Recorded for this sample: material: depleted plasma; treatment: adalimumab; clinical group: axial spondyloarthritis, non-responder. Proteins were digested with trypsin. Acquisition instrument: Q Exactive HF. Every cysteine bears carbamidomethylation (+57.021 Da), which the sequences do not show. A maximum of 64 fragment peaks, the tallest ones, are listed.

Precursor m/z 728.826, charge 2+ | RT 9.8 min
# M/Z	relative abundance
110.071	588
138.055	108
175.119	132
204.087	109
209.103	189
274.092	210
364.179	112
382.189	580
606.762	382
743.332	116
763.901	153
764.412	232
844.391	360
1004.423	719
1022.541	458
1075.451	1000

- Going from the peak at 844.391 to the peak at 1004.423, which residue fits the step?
  With a residue mass of 160.031, cysteine (C) with carbamidomethylation matches the gap of 160.032.

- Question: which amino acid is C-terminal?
  R = arginine.

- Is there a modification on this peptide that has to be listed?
  Negative.

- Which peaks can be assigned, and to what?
  175.12 (y1 +R); 743.33 (y7); 844.39 (y8 +T); 1004.42 (y9 +C); 1075.45 (y10 +A); 606.76 (y11++ +H); 382.19 (b3 +MLH); 364.18 (b3-H2O); 209.10 (internal-HA); 110.07 (imm. H)

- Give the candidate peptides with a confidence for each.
  MLHACTSEGSAHR
ID confidence: 99%

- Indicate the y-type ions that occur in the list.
  y1, y7, y8, y9, y10 and y11.